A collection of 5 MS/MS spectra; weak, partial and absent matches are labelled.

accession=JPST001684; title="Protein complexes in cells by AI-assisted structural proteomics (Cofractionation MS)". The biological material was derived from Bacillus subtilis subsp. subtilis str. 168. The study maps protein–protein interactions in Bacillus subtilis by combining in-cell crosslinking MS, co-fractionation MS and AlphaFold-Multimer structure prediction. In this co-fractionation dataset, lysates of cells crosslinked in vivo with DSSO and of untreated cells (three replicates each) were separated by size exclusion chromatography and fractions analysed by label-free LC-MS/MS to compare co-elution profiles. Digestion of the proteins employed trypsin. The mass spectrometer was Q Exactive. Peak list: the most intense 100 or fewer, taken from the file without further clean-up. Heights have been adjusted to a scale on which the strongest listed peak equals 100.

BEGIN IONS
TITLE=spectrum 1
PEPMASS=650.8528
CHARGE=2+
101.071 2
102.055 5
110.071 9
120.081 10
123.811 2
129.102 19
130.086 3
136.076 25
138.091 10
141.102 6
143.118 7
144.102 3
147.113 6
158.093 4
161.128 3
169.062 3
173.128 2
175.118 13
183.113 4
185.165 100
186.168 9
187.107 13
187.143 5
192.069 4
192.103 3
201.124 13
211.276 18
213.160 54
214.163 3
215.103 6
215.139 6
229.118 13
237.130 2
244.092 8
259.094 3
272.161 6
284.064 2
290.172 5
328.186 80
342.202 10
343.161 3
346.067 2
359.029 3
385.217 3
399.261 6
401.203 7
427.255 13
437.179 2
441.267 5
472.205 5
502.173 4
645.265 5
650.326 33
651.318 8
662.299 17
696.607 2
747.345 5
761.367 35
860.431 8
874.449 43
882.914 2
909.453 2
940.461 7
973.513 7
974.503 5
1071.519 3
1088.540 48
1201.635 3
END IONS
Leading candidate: VLDVIVNEEE[Methyl]K
Confidence: good, 90%
Also possible: n/a
PTMs: methylation on E10
Protein: Transcription termination/antitermination protein NusA (nusA, P32727)
Position in protein: 292-302
Observed mass: 1299.691 Da
Fragment assignments:
185.165: a2
328.186: b3
213.160: b2
1088.540: y9
874.449: y7
761.367: y6
129.102: y1-H2O
662.299: y5
187.107: internal DV-CO
427.255: b4
229.118: internal LD
201.124: internal LD-CO
186.168: a2 isotope
244.092: internal NE
401.203: y3-H2O
973.513: y8
147.113: y1
399.261: a4
272.161: y2-H2O
215.103: internal DV
290.172: y2
102.055: imm. E
441.267: internal LDVI
472.205: internal VNEE
130.086: y1-NH3
214.163: b2 isotope
343.161: internal VNE
1201.635: y10
1071.519: y9-NH3
259.094: internal EE

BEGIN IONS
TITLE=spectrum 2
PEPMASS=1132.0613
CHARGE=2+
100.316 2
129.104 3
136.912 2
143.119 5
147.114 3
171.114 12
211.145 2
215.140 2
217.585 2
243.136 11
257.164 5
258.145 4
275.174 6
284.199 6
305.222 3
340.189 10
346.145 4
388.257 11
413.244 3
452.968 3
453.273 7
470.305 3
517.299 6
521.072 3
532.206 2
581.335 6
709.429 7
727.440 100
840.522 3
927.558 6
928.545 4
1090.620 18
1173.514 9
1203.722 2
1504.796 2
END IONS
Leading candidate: VIEC[+71.0371]EDADNLYSIPLELQK
Confidence: good, 90%
Also possible: n/a
Protein: CTP synthase (pyrG, P13242)
Position in protein: 236-254
Observed mass: 2262.108 Da
Fragment assignments:
727.440: y6
1090.620: y9
243.136: internal IE
388.257: y3
340.189: internal PLE
1173.514: b10
709.429: y6-H2O
453.273: internal IPLE
581.335: internal PLELQ
517.299: y4
927.558: y8
275.174: y2
257.164: y2-H2O
258.145: y2-NH3
129.104: y1-H2O
840.522: y7
147.114: y1
215.140: internal IE-CO
211.145: internal IP

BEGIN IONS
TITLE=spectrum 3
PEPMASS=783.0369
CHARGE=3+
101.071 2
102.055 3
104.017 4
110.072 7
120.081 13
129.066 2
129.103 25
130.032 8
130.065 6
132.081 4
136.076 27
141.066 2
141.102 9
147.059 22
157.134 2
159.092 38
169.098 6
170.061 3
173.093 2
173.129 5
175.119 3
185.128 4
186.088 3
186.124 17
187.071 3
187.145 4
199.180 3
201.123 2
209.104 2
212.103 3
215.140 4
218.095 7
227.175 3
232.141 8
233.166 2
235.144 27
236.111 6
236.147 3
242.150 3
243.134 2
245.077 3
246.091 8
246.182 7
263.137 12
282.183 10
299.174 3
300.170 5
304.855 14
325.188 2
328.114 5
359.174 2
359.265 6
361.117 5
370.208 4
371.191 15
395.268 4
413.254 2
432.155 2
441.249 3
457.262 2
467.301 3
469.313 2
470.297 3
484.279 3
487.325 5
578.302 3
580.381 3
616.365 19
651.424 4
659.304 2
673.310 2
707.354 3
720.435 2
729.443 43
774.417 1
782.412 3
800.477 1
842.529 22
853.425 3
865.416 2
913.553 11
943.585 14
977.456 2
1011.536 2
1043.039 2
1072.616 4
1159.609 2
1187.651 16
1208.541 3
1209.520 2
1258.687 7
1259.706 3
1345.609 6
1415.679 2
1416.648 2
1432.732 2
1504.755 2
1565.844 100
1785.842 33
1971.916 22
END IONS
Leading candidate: unknown
Observed mass: 2346.089 Da

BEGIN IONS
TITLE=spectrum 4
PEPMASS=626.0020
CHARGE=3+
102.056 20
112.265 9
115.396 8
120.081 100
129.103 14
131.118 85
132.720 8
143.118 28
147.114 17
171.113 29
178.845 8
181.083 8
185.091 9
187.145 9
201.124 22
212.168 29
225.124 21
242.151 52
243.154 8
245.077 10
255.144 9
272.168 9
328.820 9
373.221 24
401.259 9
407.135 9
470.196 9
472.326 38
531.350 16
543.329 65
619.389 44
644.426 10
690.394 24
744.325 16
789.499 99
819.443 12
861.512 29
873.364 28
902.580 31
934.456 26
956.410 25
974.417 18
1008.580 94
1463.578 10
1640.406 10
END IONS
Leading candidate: DRAEASNETIGLFGLLR[Methyl]
Confidence: speculative, 35%
Also possible: n/a
Observed mass: 1874.984 Da
Fragment assignments:
120.081: imm. F
789.499: y7
619.389: y5
472.326: y4
902.580: y8
873.364: b8
956.410: b9-H2O
102.056: imm. E
974.417: b9
744.325: b7

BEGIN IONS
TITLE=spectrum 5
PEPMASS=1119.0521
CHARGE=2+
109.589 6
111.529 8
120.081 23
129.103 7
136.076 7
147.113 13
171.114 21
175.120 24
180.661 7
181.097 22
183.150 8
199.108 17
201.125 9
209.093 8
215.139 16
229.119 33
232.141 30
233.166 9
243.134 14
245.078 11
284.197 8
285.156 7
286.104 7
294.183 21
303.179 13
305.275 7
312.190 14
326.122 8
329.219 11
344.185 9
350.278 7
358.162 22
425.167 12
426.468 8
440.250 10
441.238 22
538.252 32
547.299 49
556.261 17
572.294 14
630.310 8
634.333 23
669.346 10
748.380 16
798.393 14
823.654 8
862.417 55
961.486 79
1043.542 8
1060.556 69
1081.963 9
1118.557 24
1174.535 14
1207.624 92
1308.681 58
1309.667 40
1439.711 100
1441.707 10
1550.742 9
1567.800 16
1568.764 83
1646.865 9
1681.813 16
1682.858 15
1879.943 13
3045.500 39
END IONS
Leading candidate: IDEPTLQ[Deamidated]MTFVVNNSPFAGR
Confidence: firm, 99%
Also possible: n/a
PTMs: deamidation on Q7
Protein: Large ribosomal subunit assembly factor BipA (bipA, O07631)
Position in protein: 304-323
Observed mass: 2236.090 Da
Fragment assignments:
1439.711: y13
1207.624: y11
1568.764: y14
961.486: y9
1060.556: y10
1308.681: y12
862.417: y8
547.299: y5
229.119: b2
538.252: b5-H2O
232.141: y2
175.120: y1
634.333: y6
120.081: imm. F
358.162: b3
181.097: internal PT-H2O
441.238: internal EPTL
171.114: internal PT-CO
294.183: internal PTL-H2O
199.108: internal PT
556.261: b5
215.139: internal TL
748.380: y7
798.393: b7
243.134: internal LQ[Deamidated]
312.190: internal PTL
303.179: y3
1879.943: y17
245.078: internal DE
669.346: b6
201.125: a2
1550.742: y14-H2O
344.185: internal TLQ[Deamidated]
1043.542: y10-NH3